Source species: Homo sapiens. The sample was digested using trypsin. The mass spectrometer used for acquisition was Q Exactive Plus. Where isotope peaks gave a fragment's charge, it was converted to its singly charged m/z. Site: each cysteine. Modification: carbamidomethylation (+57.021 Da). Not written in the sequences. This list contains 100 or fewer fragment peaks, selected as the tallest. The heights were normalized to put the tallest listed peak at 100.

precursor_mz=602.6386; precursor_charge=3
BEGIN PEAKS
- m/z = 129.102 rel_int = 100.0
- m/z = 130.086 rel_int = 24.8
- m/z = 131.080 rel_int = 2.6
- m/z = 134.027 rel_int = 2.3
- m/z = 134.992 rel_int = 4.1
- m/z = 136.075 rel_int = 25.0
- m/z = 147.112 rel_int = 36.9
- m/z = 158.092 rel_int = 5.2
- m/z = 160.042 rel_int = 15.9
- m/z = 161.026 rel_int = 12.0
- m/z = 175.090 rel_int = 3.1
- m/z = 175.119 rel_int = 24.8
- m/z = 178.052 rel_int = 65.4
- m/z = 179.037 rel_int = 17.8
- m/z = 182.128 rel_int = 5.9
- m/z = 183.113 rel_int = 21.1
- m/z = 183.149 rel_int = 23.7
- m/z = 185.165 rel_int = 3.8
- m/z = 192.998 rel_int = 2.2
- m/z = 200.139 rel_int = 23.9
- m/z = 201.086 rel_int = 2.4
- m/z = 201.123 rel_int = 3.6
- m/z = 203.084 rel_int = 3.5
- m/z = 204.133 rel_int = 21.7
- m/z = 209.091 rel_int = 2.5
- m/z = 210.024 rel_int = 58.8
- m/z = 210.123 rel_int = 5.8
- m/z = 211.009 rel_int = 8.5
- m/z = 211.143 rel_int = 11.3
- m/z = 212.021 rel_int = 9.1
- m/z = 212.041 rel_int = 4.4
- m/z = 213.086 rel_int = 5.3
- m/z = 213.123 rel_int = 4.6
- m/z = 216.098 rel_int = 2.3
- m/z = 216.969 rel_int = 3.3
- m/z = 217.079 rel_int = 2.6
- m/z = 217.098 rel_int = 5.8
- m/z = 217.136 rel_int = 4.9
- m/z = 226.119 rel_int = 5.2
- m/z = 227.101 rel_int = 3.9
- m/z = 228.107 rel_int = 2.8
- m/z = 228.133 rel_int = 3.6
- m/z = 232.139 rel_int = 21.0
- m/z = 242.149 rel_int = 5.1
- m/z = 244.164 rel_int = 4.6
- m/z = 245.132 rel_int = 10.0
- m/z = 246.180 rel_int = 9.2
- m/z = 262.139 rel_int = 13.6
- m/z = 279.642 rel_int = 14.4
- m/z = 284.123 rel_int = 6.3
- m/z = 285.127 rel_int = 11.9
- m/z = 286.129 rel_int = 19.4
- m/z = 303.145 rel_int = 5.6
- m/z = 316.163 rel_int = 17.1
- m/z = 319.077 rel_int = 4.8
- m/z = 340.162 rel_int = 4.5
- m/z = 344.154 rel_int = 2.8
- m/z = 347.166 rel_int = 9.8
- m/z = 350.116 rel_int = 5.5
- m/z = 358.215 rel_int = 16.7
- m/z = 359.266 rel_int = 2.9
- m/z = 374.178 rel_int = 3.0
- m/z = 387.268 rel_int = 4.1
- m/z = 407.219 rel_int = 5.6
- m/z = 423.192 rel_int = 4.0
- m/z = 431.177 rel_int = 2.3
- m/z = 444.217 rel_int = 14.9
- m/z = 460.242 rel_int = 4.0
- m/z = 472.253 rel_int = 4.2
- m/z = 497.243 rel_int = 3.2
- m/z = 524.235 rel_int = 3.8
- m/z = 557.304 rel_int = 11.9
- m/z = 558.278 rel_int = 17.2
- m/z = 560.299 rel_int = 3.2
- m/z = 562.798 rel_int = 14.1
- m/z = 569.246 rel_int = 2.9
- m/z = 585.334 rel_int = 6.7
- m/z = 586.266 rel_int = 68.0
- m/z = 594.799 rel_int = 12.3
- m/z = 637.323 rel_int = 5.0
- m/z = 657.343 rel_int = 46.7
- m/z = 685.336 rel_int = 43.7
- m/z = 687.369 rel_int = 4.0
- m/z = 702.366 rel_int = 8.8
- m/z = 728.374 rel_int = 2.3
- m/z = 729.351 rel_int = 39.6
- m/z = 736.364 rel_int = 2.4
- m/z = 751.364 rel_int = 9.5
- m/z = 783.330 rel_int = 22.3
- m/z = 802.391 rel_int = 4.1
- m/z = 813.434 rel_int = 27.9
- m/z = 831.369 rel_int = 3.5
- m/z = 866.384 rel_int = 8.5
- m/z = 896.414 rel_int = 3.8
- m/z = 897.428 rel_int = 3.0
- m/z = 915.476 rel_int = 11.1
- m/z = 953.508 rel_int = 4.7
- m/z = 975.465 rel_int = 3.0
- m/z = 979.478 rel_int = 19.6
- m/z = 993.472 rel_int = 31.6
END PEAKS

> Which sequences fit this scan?
YREHVKPLFNMEDK 0.99

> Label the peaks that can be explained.
y1-H2O: 129.102
y1-NH3: 130.086
immonium Y: 136.075
y1: 147.112
y2: 262.139
b4-NH3²⁺: 285.127
b2-NH3: 303.145
b6²⁺: 407.219
int. PLFN: 472.253
y8²⁺: 497.243
a4: 558.278
b4-NH3: 569.246
b4: 586.266
a5: 657.343
b5: 685.336
y6: 783.330
b6: 813.434
y7: 896.414
y8-H2O: 975.465
y8: 993.472

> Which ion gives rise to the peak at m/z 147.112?
m/z 147.112, ion y1, the last residue (K), charge 1+.

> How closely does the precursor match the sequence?
The mass error is +0.5 ppm, as the calculated m/z is 602.6383.

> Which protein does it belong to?
Bleomycin hydrolase (BLMH, Q13867), residues 254 to 267.

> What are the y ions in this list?
y1, y2, y6, y7 and y8.